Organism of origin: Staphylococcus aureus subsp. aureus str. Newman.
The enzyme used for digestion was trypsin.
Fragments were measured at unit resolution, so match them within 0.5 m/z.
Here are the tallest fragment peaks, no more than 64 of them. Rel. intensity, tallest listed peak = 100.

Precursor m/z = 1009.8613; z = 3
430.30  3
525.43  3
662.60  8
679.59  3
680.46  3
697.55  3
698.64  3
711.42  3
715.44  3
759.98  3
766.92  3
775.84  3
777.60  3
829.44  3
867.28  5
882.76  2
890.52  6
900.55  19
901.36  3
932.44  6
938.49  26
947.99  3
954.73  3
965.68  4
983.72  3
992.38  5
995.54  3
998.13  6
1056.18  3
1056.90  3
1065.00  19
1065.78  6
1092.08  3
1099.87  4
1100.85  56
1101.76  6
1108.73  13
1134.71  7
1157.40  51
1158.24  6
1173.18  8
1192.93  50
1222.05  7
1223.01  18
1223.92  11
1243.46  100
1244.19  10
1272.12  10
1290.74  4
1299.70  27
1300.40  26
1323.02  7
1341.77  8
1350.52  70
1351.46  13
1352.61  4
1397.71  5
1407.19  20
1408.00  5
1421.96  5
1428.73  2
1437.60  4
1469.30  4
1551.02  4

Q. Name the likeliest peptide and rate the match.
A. TNLTLTAIAEAEK(+8.01)IEATDEDIDK(+8.01)ELEK(+8.01) (confident)

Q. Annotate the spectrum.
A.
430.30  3 [b4]
525.43  3 [b5-H2O]
662.60  8 [y5]
679.59  3 [?]
680.46  3 [?]
697.55  3 [b7-H2O]
698.64  3 [?]
711.42  3 [y12^2]
715.44  3 [b7]
759.98  3 [?]
766.92  3 [?]
775.84  3 [?]
777.60  3 [y6]
829.44  3 [?]
867.28  5 [?]
882.76  2 [?]
890.52  6 [y7]
900.55  19 [y15^2]
901.36  3 [?]
932.44  6 [?]
938.49  26 [y25^3 or b18-H2O^2]
947.99  3 [?]
954.73  3 [?]
965.68  4 [?]
983.72  3 [?]
992.38  5 [?]
995.54  3 [?]
998.13  6 [?]
1056.18  3 [?]
1056.90  3 [?]
1065.00  19 [y18^2]
1065.78  6 [?]
1092.08  3 [?]
1099.87  4 [b11]
1100.85  56 [y19^2]
1101.76  6 [?]
1108.73  13 [?]
1134.71  7 [y9]
1157.40  51 [y20^2]
1158.24  6 [?]
1173.18  8 [?]
1192.93  50 [y21^2]
1222.05  7 [?]
1223.01  18 [?]
1223.92  11 [?]
1243.46  100 [y22^2]
1244.19  10 [?]
1272.12  10 [?]
1290.74  4 [?]
1299.70  27 [y23^2]
1300.40  26 [?]
1323.02  7 [?]
1341.77  8 [?]
1350.52  70 [y24^2 or y11]
1351.46  13 [?]
1352.61  4 [?]
1397.71  5 [?]
1407.19  20 [y25^2]
1408.00  5 [?]
1421.96  5 [y12]
1428.73  2 [?]
1437.60  4 [b26^2]
1469.30  4 [?]
1551.02  4 [y13]

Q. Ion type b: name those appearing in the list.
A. b4, b7, b11 and b26.